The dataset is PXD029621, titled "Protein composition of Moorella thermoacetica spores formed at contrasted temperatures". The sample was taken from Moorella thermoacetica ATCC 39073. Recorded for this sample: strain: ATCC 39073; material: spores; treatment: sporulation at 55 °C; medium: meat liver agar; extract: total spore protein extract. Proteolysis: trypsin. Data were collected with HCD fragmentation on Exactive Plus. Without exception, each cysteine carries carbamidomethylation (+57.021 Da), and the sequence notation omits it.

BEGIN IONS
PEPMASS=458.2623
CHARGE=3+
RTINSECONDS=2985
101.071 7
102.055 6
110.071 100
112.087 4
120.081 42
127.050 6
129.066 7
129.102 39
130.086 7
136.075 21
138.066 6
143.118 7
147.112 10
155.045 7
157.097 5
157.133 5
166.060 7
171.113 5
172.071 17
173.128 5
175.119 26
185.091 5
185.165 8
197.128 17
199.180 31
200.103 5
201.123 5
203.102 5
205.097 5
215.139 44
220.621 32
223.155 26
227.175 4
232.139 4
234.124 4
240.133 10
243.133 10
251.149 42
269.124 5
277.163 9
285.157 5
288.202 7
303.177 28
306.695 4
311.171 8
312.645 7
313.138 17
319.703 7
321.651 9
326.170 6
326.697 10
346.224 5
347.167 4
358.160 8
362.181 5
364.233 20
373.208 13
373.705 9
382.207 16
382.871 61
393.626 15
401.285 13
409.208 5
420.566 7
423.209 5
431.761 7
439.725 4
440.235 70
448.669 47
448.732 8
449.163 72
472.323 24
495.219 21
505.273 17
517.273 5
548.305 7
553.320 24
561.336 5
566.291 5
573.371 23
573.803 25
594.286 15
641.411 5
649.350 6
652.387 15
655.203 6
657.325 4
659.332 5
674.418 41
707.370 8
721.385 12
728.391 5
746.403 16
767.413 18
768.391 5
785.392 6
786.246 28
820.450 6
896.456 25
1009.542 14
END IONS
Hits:
- LLHLEDVLHQR: 99%
PTMs: none | Elemental formula: C61H101N19O17 | Precursor error: +2.0 ppm | Measured neutral mass: 1371.765 Da
Interpreted peaks:
| m/z | ion |
|---|---|
| 175.119 | y1 |
| 303.177 | y2 |
| 440.235 | y3 |
| 220.621 | y3++ |
| 553.320 | y4 |
| 277.163 | y4++ |
| 652.387 | y5 |
| 326.697 | y5++ |
| 767.413 | y6 |
| 896.456 | y7 |
| 448.732 | y7++ |
| 1009.542 | y8 |
| 505.273 | y8++ |
| 573.803 | y9++ |
| 382.871 | y9+++ |
| 420.566 | y10+++ |
| 227.175 | b2 |
| 364.233 | b3 |
| 721.385 | b6 |
| 820.450 | b7 |
| 423.209 | y3-NH3 |
| 439.725 | y7-H2O++ |
| 346.224 | b3-H2O |
| 199.180 | a2 |
| 358.160 | internal-LED |
| 495.219 | internal-HLED |
| 101.071 | imm. Q |
| 102.055 | imm. E |
| 110.071 | imm. H |
| 112.087 | imm. R-NH3 |